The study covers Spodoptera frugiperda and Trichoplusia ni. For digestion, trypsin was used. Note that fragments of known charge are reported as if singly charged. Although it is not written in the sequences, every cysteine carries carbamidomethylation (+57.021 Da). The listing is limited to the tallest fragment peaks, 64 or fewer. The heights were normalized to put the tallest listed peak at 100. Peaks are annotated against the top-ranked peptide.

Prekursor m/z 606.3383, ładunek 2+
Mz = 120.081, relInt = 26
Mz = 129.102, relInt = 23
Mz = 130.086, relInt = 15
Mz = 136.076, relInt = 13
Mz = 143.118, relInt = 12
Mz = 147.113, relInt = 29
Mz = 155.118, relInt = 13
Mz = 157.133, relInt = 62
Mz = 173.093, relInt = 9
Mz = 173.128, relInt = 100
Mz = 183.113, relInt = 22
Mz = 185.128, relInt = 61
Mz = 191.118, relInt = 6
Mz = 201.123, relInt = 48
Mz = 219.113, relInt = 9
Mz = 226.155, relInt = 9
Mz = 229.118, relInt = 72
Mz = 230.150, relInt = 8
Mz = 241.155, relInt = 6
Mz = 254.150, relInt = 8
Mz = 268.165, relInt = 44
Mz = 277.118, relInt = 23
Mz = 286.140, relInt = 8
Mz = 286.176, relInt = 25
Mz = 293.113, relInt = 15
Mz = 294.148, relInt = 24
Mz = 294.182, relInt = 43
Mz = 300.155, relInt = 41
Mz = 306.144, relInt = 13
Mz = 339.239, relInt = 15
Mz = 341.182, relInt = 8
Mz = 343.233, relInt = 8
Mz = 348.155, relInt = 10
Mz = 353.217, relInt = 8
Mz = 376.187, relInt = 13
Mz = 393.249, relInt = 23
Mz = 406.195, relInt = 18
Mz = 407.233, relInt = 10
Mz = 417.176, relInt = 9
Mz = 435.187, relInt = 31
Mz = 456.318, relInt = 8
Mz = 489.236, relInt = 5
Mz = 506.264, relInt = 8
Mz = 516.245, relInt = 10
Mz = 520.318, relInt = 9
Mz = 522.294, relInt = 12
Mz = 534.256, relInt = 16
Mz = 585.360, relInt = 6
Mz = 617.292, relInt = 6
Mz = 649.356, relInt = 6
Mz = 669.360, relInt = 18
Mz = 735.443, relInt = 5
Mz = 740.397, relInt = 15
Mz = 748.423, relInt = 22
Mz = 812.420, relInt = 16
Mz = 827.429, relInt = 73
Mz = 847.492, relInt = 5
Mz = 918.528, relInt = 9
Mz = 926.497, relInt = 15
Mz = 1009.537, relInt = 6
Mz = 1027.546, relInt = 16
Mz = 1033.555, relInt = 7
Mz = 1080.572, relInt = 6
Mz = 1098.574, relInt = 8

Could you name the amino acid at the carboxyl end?
Lysine [K].

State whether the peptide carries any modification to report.
No, none to report.

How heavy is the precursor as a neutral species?
Subtract 1.00728 from the m/z and multiply the result by 2: 1210.662 Da.

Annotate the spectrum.
147.113: y1+, 294.182: y2+, 393.249: y3+, 522.294: y4+, 669.360: y5+, 740.397: y6+, 827.429: y7+, 926.497: y8+, 1027.546: y9+, 1098.574: y10+, 185.128: b2+, 286.176: b3+, 129.102: y1-H2O+, 130.086: y1-NH3+, 1009.537: y9-H2O+, 1080.572: y10-H2O+, 268.165: b3-H2O+, 157.133: a2+, 306.144: internal SAF, 348.155: internal AFE, 376.187: internal FEV, 435.187: internal SAFE, 120.081: immonium F

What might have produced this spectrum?
LATVSAFEVFK
Confidence: firm, 99%

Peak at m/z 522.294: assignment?
The peak at m/z 522.294 comes from y4+, that is, the last 4 residues (EVFK), charge 1+.